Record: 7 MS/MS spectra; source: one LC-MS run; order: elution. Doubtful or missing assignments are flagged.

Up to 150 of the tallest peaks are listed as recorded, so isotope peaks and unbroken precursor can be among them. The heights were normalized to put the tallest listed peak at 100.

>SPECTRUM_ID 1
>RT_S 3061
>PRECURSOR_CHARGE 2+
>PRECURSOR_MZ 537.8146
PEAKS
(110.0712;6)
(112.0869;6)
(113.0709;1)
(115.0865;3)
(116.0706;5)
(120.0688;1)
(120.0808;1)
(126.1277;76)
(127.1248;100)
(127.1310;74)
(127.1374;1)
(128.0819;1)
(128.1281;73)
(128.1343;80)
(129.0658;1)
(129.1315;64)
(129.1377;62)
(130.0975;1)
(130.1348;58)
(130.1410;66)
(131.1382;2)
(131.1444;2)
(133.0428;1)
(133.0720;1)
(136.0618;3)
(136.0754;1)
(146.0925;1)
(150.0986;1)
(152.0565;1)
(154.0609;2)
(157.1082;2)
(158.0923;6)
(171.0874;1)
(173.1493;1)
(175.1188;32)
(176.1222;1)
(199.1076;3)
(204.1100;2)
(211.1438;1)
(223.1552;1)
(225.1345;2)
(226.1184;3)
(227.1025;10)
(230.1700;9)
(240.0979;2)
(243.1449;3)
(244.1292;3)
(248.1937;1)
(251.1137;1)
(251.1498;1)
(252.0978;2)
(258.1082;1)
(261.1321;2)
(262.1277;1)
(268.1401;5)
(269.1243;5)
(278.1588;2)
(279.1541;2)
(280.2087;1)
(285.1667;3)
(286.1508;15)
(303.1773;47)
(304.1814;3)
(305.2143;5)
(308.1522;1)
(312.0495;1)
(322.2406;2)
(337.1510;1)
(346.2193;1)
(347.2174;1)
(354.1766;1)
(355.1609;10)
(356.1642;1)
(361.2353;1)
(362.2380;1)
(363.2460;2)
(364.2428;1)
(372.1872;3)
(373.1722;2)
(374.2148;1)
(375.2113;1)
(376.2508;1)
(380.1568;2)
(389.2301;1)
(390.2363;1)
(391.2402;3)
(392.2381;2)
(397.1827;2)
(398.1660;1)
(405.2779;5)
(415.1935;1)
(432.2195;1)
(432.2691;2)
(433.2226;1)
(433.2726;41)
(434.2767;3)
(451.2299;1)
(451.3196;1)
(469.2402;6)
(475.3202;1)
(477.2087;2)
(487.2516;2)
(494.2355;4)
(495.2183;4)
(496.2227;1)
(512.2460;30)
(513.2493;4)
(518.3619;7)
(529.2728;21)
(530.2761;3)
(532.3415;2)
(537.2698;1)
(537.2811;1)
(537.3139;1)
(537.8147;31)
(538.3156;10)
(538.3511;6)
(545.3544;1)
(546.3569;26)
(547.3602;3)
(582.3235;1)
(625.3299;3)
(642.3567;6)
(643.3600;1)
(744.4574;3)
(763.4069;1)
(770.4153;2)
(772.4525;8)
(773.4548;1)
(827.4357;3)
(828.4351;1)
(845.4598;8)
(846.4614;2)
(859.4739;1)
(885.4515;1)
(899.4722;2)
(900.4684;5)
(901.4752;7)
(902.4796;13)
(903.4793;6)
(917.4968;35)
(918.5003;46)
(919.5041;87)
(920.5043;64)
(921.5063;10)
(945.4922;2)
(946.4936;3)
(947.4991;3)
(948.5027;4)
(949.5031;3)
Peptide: (tmtpro)-GLAPEQR (85%)
PTMs: a TMTpro tag on the N-terminus; Measured neutral mass: 1073.615 Da
Identified fragments: reporter (127.1248), reporter (128.1343), reporter (126.1277), reporter (127.1310), reporter (128.1281), reporter (130.1410), reporter (129.1315), reporter (129.1377), reporter (130.1348), y2 (303.1773), y1 (175.1188), parent++ (537.8147), y4-NH3 (512.2460), b3 (546.3569), y4 (529.2728), y2-NH3 (286.1508), PEQ internal (355.1609), parent++ iso1 (538.3156), b5 (772.4525), a3 (518.3619), y1-NH3 (158.0923), imm(R-NH3) (112.0869), intact tag (305.2143), y4-NH3 iso1 (513.2493), b3 iso1 (547.3602), y2-H2O (285.1667), a5 (744.4574), y4 iso1 (530.2761), y2 iso1 (304.1814), reporter (131.1382), y1-H2O (157.1082), reporter (131.1444), b1 (362.2380), y1 iso1 (176.1222), b5 iso1 (773.4548), PEQ-H2O internal (337.1510), b2 (475.3202), y3 (432.2195), y3-NH3 (415.1935), PEQ internal iso1 (356.1642), reporter (127.1374)

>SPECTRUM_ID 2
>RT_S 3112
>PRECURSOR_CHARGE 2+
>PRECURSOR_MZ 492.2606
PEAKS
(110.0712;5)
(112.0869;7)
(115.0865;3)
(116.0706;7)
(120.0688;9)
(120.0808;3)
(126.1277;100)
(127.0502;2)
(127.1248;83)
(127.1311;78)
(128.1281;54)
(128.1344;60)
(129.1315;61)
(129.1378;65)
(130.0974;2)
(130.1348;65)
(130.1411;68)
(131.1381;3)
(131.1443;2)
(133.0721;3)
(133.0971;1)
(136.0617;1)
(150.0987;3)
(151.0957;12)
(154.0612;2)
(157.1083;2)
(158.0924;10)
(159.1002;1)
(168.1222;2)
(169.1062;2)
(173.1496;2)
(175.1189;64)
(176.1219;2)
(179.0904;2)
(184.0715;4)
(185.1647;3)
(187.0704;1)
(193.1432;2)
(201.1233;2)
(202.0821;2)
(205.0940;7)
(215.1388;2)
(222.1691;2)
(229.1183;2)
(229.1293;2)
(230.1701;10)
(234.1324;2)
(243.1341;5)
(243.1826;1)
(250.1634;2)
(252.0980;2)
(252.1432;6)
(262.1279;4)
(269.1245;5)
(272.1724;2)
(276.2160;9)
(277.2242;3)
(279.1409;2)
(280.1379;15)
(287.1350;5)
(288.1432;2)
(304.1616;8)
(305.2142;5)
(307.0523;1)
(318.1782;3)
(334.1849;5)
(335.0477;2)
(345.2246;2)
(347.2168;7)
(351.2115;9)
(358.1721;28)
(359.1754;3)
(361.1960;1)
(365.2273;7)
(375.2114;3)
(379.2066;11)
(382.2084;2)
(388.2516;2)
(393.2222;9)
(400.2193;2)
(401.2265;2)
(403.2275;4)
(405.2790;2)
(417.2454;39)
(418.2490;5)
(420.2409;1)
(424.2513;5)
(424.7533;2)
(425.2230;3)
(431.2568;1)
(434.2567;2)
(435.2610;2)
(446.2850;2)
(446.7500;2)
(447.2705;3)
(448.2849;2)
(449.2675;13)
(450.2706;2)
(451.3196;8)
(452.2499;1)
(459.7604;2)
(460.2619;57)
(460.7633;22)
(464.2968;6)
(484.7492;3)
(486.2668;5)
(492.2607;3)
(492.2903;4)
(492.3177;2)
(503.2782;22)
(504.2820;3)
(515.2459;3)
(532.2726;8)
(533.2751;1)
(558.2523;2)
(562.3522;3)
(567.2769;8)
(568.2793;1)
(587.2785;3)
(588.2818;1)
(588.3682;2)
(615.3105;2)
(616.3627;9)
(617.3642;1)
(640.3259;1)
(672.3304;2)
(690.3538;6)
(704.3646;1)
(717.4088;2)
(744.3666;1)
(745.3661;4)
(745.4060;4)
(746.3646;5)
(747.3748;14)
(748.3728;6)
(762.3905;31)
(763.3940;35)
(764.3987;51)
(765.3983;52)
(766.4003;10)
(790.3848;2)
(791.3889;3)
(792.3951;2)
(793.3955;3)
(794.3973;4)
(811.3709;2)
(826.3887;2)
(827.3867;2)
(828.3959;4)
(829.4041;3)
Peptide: none found
Measured neutral mass: 982.507 Da

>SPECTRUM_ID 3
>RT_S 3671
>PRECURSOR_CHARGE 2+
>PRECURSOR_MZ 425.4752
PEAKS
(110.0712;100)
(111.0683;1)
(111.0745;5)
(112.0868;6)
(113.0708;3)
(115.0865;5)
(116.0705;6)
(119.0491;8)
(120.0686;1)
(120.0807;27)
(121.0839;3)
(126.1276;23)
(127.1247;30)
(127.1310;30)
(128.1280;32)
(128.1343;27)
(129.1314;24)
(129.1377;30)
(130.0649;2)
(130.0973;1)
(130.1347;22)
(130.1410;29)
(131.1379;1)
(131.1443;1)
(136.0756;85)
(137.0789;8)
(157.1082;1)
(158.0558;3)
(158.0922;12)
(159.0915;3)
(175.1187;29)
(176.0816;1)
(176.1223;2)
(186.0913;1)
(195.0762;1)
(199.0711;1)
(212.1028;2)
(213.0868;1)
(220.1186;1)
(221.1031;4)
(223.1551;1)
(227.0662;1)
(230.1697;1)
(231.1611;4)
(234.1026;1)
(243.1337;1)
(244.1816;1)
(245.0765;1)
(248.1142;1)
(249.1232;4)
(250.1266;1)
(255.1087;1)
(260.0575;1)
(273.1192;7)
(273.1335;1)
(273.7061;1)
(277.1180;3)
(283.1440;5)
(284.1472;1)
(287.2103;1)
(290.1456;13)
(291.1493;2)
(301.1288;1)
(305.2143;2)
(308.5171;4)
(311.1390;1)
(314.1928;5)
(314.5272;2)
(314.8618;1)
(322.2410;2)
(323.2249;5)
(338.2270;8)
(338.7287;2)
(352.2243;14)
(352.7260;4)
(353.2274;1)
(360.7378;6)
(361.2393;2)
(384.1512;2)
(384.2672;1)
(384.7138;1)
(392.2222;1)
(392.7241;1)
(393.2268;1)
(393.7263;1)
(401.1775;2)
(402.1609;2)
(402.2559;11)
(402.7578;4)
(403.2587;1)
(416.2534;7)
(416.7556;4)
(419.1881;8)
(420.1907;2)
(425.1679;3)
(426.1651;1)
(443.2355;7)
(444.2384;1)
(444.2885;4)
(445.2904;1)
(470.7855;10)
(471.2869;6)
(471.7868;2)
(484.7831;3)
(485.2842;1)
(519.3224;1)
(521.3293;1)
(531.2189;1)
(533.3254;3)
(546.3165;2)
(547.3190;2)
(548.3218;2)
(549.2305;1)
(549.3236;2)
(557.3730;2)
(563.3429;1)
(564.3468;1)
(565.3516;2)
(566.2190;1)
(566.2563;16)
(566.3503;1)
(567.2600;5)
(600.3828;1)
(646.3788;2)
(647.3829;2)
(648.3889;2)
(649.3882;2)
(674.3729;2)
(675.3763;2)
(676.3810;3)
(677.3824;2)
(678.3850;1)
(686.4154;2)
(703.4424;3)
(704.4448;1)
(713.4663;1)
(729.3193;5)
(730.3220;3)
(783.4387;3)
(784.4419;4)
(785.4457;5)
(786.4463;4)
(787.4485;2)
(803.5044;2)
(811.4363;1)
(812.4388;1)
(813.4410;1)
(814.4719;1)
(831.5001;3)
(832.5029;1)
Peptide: no confident match
Measured neutral mass: 848.936 Da
A peptide near this m/z would explain some peaks: (tmtpro)-RIEQHYFEDR/4 at m/z 424.97, with y1 (175.1187), y2 (290.1456), y3 (419.1881), y4 (566.2563), b3 (703.4424), y5 (729.3193), b4 (831.5001)

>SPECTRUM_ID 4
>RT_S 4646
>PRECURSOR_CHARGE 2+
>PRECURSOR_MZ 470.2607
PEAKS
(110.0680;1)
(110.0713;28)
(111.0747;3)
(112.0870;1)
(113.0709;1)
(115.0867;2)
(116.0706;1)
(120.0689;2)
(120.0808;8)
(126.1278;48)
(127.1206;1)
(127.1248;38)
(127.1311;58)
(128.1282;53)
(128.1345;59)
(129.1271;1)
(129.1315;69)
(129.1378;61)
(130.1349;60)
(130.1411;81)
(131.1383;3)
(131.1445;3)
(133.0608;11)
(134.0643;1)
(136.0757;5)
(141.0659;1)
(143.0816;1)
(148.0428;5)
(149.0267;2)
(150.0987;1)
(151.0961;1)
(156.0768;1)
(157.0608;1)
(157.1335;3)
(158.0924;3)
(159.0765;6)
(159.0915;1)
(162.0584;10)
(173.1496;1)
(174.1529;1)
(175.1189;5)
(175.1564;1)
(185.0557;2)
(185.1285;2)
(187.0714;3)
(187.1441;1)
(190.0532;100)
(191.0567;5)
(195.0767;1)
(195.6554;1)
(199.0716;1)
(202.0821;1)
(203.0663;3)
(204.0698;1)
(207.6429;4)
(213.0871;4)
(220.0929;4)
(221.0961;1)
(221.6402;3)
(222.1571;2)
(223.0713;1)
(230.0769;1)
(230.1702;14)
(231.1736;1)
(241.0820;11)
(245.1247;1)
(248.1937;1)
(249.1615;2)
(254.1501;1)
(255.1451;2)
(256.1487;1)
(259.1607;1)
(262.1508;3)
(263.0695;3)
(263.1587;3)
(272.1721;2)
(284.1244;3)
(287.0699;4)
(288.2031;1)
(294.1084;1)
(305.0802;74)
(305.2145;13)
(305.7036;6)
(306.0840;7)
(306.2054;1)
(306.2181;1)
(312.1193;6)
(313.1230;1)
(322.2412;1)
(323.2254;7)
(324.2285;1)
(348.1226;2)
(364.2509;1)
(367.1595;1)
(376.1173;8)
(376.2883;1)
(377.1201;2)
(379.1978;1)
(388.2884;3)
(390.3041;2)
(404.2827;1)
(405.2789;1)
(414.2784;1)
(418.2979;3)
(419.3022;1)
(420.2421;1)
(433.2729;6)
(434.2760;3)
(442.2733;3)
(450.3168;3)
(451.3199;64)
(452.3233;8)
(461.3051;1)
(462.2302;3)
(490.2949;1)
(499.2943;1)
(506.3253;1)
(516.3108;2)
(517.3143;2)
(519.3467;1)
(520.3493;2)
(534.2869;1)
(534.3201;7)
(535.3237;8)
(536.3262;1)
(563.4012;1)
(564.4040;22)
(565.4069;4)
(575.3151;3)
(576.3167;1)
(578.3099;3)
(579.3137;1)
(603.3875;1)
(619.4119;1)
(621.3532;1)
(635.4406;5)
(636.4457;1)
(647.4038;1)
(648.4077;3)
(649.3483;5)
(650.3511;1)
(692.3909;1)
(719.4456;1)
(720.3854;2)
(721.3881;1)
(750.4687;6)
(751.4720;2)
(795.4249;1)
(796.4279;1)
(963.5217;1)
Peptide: unassigned
Measured neutral mass: 938.507 Da

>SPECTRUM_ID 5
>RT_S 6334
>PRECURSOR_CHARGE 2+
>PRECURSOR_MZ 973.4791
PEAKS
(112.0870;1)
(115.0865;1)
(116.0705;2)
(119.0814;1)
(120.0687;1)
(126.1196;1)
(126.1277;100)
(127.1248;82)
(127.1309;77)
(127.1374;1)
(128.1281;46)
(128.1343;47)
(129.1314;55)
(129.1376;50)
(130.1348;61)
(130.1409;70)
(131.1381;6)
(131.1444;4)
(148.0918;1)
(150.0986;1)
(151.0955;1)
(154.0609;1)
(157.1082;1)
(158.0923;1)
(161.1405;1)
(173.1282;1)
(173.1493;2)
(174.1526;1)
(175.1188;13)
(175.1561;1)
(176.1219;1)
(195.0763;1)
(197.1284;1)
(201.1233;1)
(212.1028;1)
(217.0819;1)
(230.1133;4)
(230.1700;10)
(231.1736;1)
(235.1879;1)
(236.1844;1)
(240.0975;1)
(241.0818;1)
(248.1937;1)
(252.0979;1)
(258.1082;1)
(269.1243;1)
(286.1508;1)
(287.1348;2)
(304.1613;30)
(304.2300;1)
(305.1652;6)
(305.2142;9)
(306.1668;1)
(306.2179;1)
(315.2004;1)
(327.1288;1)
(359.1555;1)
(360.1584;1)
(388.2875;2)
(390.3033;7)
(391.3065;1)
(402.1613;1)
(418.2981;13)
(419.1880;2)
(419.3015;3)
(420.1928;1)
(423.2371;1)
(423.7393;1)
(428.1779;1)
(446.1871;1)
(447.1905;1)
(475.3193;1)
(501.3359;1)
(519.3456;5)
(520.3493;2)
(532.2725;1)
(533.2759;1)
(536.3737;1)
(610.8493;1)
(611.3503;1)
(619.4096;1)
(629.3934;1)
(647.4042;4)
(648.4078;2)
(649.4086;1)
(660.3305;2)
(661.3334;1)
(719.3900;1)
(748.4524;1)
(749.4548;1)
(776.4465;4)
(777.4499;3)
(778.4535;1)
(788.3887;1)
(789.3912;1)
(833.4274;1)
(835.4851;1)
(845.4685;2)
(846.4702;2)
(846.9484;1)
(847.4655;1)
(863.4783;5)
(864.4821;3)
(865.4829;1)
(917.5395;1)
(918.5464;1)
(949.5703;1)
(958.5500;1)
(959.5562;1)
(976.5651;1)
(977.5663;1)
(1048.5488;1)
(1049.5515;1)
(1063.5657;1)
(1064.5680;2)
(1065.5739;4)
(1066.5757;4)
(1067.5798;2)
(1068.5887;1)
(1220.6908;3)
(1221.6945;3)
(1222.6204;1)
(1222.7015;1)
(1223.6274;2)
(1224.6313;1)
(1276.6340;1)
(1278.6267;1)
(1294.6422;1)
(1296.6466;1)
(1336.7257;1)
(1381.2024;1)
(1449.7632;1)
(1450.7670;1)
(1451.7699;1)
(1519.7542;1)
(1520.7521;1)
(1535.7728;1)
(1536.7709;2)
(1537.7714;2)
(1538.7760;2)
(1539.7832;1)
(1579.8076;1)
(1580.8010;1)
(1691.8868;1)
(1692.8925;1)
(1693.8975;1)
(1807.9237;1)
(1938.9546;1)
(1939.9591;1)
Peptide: not identified
Measured neutral mass: 1944.944 Da

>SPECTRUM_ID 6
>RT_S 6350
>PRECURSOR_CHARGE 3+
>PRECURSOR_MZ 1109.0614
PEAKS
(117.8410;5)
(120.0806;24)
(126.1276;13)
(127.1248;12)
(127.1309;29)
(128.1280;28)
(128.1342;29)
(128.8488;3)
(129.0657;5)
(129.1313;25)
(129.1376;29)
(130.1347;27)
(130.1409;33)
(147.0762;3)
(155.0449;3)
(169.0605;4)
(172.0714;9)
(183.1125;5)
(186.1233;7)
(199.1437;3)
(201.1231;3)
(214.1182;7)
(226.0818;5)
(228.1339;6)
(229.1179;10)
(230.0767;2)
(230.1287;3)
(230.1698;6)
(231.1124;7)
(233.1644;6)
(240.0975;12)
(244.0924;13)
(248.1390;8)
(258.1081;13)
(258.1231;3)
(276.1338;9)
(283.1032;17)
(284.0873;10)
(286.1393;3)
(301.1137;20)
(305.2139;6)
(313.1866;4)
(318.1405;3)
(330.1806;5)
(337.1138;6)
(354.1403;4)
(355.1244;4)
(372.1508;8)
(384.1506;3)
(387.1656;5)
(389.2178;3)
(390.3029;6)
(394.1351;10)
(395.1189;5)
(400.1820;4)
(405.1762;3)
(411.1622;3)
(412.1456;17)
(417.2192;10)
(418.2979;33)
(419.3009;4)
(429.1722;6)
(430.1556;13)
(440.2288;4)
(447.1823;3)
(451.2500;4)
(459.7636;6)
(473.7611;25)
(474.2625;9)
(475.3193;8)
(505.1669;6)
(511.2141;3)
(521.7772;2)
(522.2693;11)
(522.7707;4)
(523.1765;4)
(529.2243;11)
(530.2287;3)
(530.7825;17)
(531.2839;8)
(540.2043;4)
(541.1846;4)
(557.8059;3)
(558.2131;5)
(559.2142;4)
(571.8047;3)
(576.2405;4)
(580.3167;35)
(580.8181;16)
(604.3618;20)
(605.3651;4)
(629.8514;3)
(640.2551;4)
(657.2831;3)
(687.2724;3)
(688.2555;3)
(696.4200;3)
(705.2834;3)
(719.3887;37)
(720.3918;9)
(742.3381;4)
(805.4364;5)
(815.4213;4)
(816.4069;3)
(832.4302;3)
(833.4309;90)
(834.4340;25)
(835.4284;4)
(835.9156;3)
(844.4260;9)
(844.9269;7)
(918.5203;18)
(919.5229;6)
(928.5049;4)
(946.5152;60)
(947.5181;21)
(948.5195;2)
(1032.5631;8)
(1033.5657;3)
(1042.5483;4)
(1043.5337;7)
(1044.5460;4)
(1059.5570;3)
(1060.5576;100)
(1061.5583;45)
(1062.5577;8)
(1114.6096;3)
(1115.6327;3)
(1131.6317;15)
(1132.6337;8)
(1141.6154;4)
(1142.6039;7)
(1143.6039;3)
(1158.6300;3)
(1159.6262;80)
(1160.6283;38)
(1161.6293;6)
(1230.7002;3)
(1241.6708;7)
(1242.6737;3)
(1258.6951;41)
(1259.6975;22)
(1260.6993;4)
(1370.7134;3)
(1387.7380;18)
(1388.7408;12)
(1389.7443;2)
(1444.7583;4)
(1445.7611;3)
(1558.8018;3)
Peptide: unknown
Measured neutral mass: 3324.162 Da

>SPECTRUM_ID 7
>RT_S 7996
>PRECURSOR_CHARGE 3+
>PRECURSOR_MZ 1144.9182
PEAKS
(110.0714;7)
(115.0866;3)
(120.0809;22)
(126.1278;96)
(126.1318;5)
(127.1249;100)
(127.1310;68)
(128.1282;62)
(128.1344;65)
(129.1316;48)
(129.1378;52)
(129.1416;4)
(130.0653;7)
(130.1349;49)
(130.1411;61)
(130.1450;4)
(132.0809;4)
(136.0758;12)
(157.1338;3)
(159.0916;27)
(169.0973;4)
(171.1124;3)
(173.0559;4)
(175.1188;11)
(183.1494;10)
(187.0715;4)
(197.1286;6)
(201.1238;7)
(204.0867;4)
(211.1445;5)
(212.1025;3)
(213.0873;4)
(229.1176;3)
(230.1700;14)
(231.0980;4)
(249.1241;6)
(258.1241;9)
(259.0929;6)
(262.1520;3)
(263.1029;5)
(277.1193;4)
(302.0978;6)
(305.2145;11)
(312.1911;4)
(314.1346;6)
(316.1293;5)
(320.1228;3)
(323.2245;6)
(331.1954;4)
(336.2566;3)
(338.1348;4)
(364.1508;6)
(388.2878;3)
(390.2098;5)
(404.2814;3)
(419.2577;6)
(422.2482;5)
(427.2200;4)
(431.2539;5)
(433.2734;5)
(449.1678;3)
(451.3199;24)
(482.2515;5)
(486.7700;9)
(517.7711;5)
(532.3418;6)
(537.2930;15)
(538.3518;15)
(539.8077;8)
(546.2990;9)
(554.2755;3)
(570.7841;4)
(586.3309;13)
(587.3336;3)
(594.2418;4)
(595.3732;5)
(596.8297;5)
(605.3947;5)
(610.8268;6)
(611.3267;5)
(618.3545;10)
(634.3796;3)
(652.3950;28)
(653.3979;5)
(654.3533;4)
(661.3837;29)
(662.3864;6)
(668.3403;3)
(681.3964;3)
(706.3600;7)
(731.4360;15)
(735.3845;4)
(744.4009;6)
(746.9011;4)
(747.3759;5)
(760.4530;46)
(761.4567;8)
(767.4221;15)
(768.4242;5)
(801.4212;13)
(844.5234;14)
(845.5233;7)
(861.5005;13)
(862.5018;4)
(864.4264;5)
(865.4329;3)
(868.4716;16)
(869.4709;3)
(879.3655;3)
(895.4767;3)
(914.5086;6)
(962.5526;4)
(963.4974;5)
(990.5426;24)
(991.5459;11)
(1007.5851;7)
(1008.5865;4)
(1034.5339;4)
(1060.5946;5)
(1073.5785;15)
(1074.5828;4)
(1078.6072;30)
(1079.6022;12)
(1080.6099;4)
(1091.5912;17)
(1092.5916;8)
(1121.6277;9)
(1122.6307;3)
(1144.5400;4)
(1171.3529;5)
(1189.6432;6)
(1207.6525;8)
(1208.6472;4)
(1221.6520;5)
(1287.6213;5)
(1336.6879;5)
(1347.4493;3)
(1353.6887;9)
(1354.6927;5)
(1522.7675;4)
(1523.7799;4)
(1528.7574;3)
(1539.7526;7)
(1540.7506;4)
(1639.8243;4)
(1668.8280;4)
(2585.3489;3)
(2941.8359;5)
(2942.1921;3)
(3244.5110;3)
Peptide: none found
Measured neutral mass: 3431.733 Da

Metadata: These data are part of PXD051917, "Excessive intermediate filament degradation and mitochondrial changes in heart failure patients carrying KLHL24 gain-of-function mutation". The sample comes from Homo sapiens. Cardiomyocytes were lysed in SDS, reduced, alkylated, digested with trypsin, labelled with TMTpro, pooled and split into 20 high-pH fractions. FFPE heart tissue was digested label-free. Both were run on nanoLC C18 with Orbitrap Exploris 480 DDA. For digestion, trypsin was used. Note that the data were acquired on Orbitrap Exploris 480 with HCD fragmentation.